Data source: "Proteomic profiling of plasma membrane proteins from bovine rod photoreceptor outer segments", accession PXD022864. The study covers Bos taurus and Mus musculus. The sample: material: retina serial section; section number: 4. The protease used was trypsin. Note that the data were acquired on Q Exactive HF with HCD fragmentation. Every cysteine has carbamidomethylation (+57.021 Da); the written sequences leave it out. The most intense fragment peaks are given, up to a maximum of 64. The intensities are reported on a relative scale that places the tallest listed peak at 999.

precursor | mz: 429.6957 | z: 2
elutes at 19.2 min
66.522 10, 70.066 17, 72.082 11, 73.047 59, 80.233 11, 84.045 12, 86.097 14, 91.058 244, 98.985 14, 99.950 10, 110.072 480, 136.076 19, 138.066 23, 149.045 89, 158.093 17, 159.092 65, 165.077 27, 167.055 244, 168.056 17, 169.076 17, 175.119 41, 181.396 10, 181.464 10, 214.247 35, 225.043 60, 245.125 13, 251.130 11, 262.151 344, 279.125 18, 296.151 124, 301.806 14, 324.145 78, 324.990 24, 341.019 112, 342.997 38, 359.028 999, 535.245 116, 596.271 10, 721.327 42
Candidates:
1) HWSDASR (high, 98%)
Chemical formula: C36H51N13O12; Error: -1.4 ppm; Cleavages seen: 4 of 6; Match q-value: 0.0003; Source protein: Pyruvate kinase (PKM2, Q3ZC87); Observed mass: 857.377 Da
Peak labels: imm. H 110.072, y1-17 158.093, imm. W 159.092, y1 175.119, y2-17 245.125, y2 262.151, a2 296.151, b2 324.145, y5 535.245, y6 721.327